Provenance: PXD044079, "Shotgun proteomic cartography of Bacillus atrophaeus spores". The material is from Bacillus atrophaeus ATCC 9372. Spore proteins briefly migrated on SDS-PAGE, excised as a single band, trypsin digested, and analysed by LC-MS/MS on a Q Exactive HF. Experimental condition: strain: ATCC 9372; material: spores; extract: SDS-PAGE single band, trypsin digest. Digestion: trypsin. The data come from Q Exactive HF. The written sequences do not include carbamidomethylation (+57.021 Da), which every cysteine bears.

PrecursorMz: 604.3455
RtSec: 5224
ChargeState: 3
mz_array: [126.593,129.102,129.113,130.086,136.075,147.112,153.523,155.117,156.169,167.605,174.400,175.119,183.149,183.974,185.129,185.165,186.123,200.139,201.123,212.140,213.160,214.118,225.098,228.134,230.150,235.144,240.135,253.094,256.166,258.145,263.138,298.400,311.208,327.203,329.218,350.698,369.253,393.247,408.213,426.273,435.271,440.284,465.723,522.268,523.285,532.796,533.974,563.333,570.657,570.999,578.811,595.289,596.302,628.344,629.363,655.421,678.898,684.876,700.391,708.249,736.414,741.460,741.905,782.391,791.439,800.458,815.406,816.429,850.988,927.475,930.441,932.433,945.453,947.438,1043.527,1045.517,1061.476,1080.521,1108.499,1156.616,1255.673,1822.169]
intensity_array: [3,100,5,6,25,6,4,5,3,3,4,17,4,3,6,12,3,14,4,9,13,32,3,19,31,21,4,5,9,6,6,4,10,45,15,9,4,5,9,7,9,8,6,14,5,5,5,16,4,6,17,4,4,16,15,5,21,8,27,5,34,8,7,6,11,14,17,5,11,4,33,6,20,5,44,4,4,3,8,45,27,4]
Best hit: TKVNIVIIDDHQLFR (prob. 99%)
PTMs: none
Chemical formula: C82H135N23O23
Monoisotopic mass: 1810.0101 Da
Mass error: +2.5 ppm
Backbone bonds with an ion: 13 of 14
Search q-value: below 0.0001
Protein: Two-component response regulator (BATR1942_15640, A0ABM5M1N6)
Precursor neutral mass: 1810.015 Da
Order taken from the database: L13-F14
What each peak is: 175.119 (y1), 435.271 (y3), 563.333 (y4), 700.391 (y5), 350.698 (y5++), 815.406 (y6), 408.213 (y6++), 930.441 (y7), 465.723 (y7++), 1043.527 (y8), 522.268 (y8++), 1156.616 (y9), 578.811 (y9++), 1255.673 (y10), 628.344 (y10++), 684.876 (y11++), 741.905 (y12++), 791.439 (y13++), 570.657 (y14+++), 230.150 (b2), 329.218 (b3), 655.421 (b6), 212.140 (b2-H2O), 311.208 (b3-H2O), 736.414 (b13-H2O++), 185.165 (IV-CO internal), 186.123 (VN-CO internal), 200.139 (NI-CO internal), 213.160 (IV internal), 214.118 (VN internal), 225.098 (DH-CO internal), 228.134 (NI internal), 253.094 (DH internal), 327.203 (VNI internal), 426.273 (VNIV internal), 440.284 (NIVI internal), 129.113 (imm(R))